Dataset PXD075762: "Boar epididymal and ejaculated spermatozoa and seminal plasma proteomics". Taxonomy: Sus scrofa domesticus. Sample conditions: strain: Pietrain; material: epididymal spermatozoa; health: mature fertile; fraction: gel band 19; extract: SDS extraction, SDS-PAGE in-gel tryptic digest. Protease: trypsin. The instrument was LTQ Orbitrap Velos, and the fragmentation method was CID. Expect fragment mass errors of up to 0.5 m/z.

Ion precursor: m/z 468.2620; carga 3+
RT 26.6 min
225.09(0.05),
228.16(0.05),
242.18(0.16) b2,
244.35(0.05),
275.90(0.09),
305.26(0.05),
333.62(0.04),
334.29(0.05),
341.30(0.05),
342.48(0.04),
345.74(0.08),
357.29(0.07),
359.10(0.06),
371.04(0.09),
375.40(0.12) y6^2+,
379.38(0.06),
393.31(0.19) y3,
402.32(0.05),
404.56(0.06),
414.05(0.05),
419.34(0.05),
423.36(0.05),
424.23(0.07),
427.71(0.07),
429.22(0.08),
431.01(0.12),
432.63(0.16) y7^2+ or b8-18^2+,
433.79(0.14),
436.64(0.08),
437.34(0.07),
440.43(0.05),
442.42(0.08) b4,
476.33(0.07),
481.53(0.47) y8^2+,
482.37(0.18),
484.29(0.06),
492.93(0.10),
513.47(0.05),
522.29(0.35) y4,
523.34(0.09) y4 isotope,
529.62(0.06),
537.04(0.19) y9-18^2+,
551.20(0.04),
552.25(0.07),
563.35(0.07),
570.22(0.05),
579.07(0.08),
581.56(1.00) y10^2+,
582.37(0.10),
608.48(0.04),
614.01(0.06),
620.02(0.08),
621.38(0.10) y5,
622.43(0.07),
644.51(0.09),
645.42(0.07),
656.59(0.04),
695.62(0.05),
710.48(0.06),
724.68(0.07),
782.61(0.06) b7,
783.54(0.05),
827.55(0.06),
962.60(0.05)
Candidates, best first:
#1 LKAEPDKVEAFR: 99%
Precursor error: +1.8 ppm; Cleavages seen: 6 of 11; Protein: Phosphoglycerate kinase 2 (PGK2, Q6RI85); Protein positions: 140-151; Measured neutral mass: 1401.764 Da